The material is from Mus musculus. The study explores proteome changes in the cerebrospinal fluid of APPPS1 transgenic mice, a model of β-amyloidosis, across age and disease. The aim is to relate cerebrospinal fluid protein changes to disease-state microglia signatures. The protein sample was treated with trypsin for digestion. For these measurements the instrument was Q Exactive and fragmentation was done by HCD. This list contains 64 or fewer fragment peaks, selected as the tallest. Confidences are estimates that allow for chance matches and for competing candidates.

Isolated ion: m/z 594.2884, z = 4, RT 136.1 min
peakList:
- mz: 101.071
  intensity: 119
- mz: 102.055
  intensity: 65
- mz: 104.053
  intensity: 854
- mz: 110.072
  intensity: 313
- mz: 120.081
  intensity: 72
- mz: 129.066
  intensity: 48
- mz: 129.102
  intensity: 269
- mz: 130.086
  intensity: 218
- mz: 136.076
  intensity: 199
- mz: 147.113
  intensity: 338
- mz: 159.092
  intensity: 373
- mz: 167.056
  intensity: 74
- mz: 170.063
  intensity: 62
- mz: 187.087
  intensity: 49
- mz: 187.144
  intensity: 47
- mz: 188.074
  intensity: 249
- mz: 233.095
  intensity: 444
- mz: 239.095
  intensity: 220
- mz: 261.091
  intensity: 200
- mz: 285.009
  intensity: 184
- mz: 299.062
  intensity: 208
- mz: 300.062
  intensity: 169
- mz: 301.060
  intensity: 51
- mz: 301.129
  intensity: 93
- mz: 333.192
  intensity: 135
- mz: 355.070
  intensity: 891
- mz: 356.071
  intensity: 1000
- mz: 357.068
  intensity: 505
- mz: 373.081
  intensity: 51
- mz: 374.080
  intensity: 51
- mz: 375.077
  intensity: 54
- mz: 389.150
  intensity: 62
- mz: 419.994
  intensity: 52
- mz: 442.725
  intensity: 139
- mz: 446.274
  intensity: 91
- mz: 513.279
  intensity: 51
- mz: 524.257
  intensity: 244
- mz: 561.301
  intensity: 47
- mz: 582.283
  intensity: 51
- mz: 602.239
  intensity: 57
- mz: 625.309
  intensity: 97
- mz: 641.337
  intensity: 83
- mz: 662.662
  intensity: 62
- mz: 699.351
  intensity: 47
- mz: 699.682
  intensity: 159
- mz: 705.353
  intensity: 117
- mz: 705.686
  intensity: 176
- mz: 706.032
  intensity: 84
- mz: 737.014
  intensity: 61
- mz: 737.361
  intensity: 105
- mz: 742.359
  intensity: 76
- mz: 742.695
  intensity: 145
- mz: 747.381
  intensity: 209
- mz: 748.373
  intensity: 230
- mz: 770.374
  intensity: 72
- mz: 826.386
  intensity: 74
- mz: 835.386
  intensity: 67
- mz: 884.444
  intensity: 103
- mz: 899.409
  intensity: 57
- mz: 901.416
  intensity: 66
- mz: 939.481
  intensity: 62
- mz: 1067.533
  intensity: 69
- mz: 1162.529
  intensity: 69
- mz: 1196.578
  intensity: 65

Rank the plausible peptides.
1. MEQLQRDPTLDYHWDLWK	0.99

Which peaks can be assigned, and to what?
101.071 = imm. Q | 102.055 = imm. E | 104.053 = imm. M | 110.072 = imm. H | 129.102 = y1-H2O | 130.086 = y1-NH3 | 136.076 = imm. Y | 147.113 = y1 | 159.092 = imm. W | 233.095 = a2 | 261.091 = b2 | 301.129 = int(YH) | 333.192 = y2 | 389.150 = b3 | 442.725 = y6++ | 446.274 = y3 | 513.279 = int(LQRD) | 524.257 = y7++ | 561.301 = y4 | 582.283 = y13+++ | 602.239 = int(DYHW) | 662.662 = y15+++ | 705.353 = y16+++ | 705.686 = y16+++ isotope | 737.361 = y11++ | 747.381 = y5 | 748.373 = y17+++ | 884.444 = y6 | 901.416 = b7 | 1162.529 = y8